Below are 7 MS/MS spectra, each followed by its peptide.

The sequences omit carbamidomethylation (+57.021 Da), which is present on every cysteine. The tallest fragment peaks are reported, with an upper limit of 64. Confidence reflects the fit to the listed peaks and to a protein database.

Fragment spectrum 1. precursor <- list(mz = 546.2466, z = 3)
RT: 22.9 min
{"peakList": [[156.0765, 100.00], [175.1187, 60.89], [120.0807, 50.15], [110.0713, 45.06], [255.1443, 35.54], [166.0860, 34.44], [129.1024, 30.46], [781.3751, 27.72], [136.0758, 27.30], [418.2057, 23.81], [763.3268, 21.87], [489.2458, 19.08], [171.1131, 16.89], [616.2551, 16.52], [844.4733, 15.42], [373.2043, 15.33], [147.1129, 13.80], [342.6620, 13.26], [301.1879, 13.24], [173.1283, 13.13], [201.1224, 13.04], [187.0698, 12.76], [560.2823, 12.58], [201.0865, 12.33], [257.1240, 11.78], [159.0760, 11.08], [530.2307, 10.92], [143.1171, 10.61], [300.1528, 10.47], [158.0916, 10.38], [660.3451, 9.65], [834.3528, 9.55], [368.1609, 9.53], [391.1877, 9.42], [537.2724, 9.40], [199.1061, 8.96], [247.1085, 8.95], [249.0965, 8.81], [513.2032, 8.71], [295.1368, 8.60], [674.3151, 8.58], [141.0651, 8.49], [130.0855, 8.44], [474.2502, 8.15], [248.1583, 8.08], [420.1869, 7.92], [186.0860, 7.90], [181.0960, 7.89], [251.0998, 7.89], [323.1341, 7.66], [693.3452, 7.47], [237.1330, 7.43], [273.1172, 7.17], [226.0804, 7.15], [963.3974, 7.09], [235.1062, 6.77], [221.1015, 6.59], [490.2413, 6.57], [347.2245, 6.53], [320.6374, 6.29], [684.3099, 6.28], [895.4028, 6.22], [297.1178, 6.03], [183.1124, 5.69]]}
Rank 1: ADDKGEFAENAAYVH (confident, 99%)
Calculated mass: 1635.7165 Da | Measured neutral mass: 1635.718 Da | Order not fixed by the main ion series: A1-D2, D3-E6
Fragment matches:
mz,ion
110.0713,imm H
120.0807,imm F
136.0758,imm Y
156.0765,y1
158.0916,int NA-CO
159.0760,a2
186.0860,int NA
187.0698,b2
201.0865,int AE
235.1062,b5-H2O++
237.1330,y2-H2O
255.1443,y2
257.1240,int NAA
418.2057,y3
420.1869,int NAAY
489.2458,y4
530.2307,b10-H2O++
560.2823,y5
616.2551,b6
674.3151,y6
763.3268,b7
834.3528,b8
963.3974,b9

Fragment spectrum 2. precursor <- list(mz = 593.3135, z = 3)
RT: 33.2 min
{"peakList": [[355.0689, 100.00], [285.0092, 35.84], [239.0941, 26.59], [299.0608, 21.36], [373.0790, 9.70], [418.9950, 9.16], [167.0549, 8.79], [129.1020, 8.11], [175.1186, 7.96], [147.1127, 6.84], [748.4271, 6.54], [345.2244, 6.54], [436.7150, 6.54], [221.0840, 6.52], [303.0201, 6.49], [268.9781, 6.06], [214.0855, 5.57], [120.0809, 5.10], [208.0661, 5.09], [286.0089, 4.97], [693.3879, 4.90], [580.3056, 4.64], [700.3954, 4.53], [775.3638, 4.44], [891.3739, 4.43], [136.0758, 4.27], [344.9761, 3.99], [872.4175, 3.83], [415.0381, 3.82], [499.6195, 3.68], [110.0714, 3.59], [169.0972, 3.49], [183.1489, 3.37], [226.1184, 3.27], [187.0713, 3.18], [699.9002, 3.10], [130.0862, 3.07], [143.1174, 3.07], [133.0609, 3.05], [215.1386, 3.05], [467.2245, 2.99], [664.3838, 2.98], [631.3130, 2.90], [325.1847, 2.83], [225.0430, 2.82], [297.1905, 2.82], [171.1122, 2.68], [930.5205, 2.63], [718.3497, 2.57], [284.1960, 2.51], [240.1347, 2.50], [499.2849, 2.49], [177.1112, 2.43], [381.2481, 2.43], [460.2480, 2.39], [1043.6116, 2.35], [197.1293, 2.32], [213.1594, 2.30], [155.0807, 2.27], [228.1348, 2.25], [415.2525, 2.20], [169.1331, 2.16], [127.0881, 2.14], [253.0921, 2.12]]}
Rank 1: TIHDILVNPGSGNN[+0.9840]AVR (fairly confident, 85%)
Calculated mass: 1776.9119 Da | Measured neutral mass: 1776.919 Da | Order not fixed by the main ion series: T1-I2, H3-D4, V7-N8, G12-N13, A15-V16
Fragment matches:
mz,ion
110.0714,imm H
175.1186,y1
197.1293,b2-H2O
215.1386,b2
345.2244,y3
436.7150,y9++
460.2480,y4
467.2245,b4
580.3056,b5
631.3130,y6
693.3879,b6
718.3497,y7
775.3638,y8
872.4175,y9

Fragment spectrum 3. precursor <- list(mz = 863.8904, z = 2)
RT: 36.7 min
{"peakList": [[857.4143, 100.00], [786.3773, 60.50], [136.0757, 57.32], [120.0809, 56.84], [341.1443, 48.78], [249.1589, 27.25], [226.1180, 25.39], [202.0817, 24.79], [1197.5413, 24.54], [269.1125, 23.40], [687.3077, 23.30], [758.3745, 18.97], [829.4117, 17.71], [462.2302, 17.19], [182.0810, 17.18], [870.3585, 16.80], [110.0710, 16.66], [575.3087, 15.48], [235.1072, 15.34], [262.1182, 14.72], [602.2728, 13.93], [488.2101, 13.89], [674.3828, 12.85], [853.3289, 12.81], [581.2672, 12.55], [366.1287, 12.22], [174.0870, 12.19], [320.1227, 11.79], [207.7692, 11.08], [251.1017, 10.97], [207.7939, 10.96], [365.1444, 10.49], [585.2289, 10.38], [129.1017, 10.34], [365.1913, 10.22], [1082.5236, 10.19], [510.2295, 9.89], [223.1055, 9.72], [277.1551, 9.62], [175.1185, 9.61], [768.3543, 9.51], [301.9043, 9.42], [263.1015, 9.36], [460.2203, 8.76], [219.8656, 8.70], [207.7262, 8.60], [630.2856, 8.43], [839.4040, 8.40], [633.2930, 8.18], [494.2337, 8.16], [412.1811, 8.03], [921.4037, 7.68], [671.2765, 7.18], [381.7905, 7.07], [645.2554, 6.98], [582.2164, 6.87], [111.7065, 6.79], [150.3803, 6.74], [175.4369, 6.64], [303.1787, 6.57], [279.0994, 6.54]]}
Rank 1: YLSEHGVAPQDFNSY (confident, 99%)
Calculated mass: 1725.7635 Da | Measured neutral mass: 1725.766 Da | Order not fixed by the main ion series: Y1-L2, S3-H5, P9-Q10, F12-N13
Fragment matches:
mz,ion
110.0710,imm H
120.0809,imm F
136.0757,imm Y
174.0870,int NS-CO
182.0810,y1
202.0817,int NS
226.1180,int PQ
235.1072,int DF-CO
249.1589,a2
251.1017,y2-H2O
262.1182,int FN
263.1015,int DF
269.1125,y2
277.1551,b2
341.1443,int PQD
365.1444,y3-H2O
365.1913,int HGVA
366.1287,y3-NH3
412.1811,int APQD
488.2101,int PQDF
630.2856,b5
645.2554,y5
687.3077,b6
786.3773,b7
839.4040,b8-H2O
853.3289,y7-NH3
857.4143,b8
870.3585,y7
1082.5236,b10
1197.5413,b11

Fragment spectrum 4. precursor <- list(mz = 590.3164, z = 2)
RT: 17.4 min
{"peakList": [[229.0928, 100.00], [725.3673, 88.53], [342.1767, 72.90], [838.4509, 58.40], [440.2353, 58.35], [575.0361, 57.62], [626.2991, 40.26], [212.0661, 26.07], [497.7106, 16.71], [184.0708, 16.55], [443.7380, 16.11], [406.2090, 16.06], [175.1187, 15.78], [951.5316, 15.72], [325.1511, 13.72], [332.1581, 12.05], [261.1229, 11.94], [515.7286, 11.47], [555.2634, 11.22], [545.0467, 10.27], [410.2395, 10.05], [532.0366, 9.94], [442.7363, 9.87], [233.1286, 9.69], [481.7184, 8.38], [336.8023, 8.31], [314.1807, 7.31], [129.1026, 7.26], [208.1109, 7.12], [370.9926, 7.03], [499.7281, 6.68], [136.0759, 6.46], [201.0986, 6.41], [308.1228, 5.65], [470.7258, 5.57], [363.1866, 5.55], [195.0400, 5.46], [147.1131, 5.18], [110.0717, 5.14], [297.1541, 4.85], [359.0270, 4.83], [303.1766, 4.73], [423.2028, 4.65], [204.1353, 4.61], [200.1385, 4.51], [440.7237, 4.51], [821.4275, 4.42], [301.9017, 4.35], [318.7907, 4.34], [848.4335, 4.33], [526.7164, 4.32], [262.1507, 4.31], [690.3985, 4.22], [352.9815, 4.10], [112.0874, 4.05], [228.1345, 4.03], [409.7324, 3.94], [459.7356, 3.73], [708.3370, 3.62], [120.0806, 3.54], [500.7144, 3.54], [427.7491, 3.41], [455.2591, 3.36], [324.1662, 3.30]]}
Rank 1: NNLIVADHQR (confident, 99%)
Calculated mass: 1178.6156 Da | Measured neutral mass: 1178.618 Da | Order not fixed by the main ion series: none
Fragment matches:
mz,ion
110.0717,imm H
112.0874,imm R-NH3
175.1187,y1
200.1385,int NL-CO
201.0986,a2
212.0661,b2-NH3
228.1345,int NL
229.0928,b2
303.1766,y2
314.1807,a3
324.1662,b3-H2O
325.1511,b3-NH3
342.1767,b3
363.1866,y6++
440.2353,y3
455.2591,b4
555.2634,y4
626.2991,y5
708.3370,y6-NH3
725.3673,y6
821.4275,y7-NH3
838.4509,y7
951.5316,y8

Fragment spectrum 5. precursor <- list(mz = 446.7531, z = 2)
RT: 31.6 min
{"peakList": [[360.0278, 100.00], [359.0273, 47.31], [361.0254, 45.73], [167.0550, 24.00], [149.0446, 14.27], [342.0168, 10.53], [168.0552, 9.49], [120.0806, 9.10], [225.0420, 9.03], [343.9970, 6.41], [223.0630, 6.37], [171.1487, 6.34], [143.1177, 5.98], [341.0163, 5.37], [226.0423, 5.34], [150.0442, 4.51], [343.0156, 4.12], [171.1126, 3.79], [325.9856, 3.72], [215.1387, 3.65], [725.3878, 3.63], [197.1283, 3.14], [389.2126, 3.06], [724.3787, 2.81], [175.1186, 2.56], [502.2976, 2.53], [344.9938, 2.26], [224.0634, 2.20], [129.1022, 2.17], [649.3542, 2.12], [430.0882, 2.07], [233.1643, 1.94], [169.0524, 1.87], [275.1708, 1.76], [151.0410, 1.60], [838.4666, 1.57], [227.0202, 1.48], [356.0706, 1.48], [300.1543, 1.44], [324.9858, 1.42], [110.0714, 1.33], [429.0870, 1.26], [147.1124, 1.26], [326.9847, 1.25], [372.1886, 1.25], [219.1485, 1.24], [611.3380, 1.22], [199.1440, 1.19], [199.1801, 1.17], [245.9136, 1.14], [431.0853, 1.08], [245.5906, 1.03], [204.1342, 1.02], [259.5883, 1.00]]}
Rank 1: ELFLNAGK at M+1 (fairly confident, 90%)
Calculated mass: 890.4862 Da | Measured neutral mass: 891.492 Da (M+1 peak) | Order not fixed by the main ion series: E1-F3
Fragment matches:
mz,ion
120.0806,imm F
129.1022,y1-H2O
147.1124,y1
204.1342,y2
215.1387,a2
275.1708,y3
372.1886,b3-H2O
389.2126,y4
502.2976,y5

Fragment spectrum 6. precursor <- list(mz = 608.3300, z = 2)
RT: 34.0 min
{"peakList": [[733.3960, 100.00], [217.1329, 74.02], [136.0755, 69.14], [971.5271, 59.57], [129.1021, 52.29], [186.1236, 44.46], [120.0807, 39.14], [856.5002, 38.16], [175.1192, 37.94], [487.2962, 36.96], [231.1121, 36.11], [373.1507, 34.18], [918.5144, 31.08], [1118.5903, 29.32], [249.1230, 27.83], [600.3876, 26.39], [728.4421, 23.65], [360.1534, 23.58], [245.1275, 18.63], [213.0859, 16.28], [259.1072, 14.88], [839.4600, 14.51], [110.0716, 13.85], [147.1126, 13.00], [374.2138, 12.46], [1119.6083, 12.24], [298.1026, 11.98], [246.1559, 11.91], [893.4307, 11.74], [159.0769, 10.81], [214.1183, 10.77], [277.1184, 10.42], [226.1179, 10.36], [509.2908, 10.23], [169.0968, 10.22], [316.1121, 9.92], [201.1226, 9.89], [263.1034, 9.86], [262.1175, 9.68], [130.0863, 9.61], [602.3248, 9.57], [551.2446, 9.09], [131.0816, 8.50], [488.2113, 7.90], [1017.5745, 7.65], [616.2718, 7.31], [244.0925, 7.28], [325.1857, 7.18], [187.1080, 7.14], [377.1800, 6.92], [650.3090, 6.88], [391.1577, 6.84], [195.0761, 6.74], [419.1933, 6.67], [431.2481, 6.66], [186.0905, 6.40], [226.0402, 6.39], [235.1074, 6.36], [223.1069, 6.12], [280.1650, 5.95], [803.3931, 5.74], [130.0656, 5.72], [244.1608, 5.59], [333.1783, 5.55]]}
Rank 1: PFDQQILQAR (confident, 99%)
Calculated mass: 1214.6408 Da | Measured neutral mass: 1214.645 Da | Order not fixed by the main ion series: none
Fragment matches:
mz,ion
120.0807,imm F
175.1192,y1
217.1329,a2
245.1275,b2
246.1559,y2
360.1534,b3
374.2138,y3
391.1577,int FDQ
487.2962,y4
488.2113,b4
600.3876,y5
616.2718,b5
728.4421,y6
839.4600,y7-NH3
856.5002,y7
971.5271,y8
1118.5903,y9

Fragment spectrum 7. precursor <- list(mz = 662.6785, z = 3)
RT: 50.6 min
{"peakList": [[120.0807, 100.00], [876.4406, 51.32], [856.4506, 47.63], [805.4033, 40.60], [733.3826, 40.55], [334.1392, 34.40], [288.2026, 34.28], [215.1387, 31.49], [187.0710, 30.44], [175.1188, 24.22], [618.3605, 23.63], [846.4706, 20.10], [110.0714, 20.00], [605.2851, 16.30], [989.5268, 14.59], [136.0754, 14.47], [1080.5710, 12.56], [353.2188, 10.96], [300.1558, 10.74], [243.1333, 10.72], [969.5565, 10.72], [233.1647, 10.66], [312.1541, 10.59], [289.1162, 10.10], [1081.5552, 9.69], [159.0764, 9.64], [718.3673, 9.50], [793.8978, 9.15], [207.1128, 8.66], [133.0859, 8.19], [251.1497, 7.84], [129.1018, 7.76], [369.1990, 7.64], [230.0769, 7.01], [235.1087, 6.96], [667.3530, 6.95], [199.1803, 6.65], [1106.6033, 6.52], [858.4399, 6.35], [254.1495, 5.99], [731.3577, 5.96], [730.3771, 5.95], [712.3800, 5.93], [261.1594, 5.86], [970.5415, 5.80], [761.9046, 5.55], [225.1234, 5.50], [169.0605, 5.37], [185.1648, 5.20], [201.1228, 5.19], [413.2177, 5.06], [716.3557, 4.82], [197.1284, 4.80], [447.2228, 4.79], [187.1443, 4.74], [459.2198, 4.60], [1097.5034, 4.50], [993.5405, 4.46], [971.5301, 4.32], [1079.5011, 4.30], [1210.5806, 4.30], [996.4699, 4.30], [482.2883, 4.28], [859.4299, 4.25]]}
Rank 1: EGLVYGM[+15.9949]LHLPVEQDIR at M+1 (confident, 98%)
Calculated mass: 1984.0088 Da | Measured neutral mass: 1985.014 Da (M+1 peak) | Order not fixed by the main ion series: E1-G2, Y5-L8, H9-L10, P11-D15
Fragment matches:
mz,ion
110.0714,imm H
136.0754,imm Y
159.0764,a2
169.0605,b2-H2O
175.1188,y1
187.0710,b2
288.2026,y2
300.1558,b3
761.9046,y13-CH4SO++
793.8978,y13++
856.4506,y7
1106.6033,y9

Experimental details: The digest was prepared with trypsin. Fragmentation by HCD; spectra measured on Q Exactive.